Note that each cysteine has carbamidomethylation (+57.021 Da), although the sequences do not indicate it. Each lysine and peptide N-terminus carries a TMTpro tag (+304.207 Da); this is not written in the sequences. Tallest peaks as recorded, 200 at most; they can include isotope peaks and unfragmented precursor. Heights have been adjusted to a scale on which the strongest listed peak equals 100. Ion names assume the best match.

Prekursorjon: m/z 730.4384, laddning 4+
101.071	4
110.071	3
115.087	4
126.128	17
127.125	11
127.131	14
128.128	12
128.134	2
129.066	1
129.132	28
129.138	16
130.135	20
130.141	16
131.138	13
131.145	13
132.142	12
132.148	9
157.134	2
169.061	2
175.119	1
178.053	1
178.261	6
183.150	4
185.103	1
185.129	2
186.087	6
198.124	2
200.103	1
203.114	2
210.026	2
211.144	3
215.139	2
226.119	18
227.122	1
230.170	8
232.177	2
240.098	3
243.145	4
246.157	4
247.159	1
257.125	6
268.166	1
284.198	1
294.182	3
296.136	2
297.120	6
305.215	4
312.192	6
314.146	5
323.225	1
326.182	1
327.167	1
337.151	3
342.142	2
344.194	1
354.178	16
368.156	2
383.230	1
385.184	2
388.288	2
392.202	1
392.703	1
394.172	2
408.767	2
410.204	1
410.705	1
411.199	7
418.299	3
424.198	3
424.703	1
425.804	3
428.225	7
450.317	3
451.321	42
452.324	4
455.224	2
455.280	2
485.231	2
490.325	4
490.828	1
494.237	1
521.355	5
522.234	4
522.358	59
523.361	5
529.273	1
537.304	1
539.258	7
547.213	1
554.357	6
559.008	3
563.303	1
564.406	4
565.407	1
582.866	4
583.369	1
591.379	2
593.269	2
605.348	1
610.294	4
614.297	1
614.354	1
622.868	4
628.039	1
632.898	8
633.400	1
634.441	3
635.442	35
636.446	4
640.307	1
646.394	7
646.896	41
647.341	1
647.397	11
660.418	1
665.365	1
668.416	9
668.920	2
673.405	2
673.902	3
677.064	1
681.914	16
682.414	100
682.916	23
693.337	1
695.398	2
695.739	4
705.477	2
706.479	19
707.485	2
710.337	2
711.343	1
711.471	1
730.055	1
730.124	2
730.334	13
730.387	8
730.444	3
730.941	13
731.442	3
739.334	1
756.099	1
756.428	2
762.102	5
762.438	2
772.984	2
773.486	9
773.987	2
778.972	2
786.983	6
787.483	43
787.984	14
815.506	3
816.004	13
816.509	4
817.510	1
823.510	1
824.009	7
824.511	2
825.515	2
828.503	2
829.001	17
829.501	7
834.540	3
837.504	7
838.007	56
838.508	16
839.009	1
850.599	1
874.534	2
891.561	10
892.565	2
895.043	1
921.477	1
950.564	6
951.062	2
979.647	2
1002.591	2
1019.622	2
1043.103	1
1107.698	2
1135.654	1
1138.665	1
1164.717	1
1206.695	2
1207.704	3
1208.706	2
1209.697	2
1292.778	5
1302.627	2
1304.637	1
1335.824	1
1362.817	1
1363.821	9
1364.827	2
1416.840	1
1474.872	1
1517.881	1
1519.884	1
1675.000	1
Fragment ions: {"101.07": "imm Q", "126.13": "tag reporter", "127.13": "tag reporter", "127.13": "tag reporter", "128.13": "tag reporter", "128.13": "tag reporter", "129.13": "tag reporter", "129.14": "tag reporter", "130.14": "tag reporter", "130.14": "tag reporter", "131.14": "tag reporter", "131.15": "tag reporter", "132.14": "tag reporter", "132.15": "tag reporter", "157.13": "int AL-CO", "183.15": "int PI-CO", "185.13": "int AL", "186.09": "int QG", "198.12": "int PQ-CO", "200.10": "int QA", "211.14": "int PI", "215.14": "int IT", "226.12": "int PQ", "227.12": "int PQ M+1", "257.13": "int QQ", "294.18": "int PIT-H2O", "305.22": "tag ion", "312.19": "int PIT", "314.15": "int QGQ", "327.17": "int TPQ", "354.18": "int PQQ", "383.23": "int APIT", "385.18": "int QGQA", "411.20": "int PQQG", "418.30": "b1", "425.80": "b2^2", "451.32": "y1", "452.32": "y1 M+1", "455.22": "int TPQQ", "490.33": "b3^2", "490.83": "b3^2 M+1", "522.36": "y2", "523.36": "y2 M+1", "537.30": "int PITPQ", "539.26": "int PQQGQ", "554.36": "b4^2", "582.87": "b5^2", "583.37": "b5^2 M+1", "610.29": "int PQQGQA", "614.35": "y9-NH3^2", "622.87": "y9^2", "635.44": "y3", "636.45": "y3 M+1", "646.90": "b6^2", "647.40": "b6^2 M+1", "665.37": "int PITPQQ", "673.41": "b7-H2O^2", "673.90": "b7-NH3^2", "682.41": "b7^2", "682.92": "b7^2 M+1", "706.48": "y4", "707.49": "y4 M+1", "778.97": "b9-NH3^2", "787.48": "b9^2", "787.98": "b9^2 M+1", "829.00": "b10-H2O^2", "829.50": "b10-H2O^2 M+1", "834.54": "y5", "838.01": "b10^2", "838.51": "b10^2 M+1", "839.01": "b10^2 M+2", "850.60": "b2", "874.53": "y6-NH3", "891.56": "y6", "892.57": "y6 M+1", "950.56": "b12^2", "951.06": "b12^2 M+1", "979.65": "b3", "1002.59": "y7-NH3", "1019.62": "y7", "1043.10": "b14^2", "1107.70": "b4", "1164.72": "b5", "1292.78": "b6", "1335.82": "a7", "1363.82": "b7", "1364.83": "b7 M+1", "1675.00": "b10"}
Likeliest peptide: LKEQGQAPITPQQGQALAK
Chance of being right: 99%
Share of listed intensity explained: 73%
Cleavages seen: 16 of 18
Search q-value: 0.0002
Protein match: Rho-related GTP-binding protein RhoG (Rhog, P84096)
Residues: 129-147
Protein's organism: Mus musculus
Neutral mass: 2917.724 Da

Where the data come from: organism=Mus musculus. Experimental condition: material: heart. The enzyme used for digestion was trypsin. Run on Orbitrap Fusion Lumos, fragmented with HCD.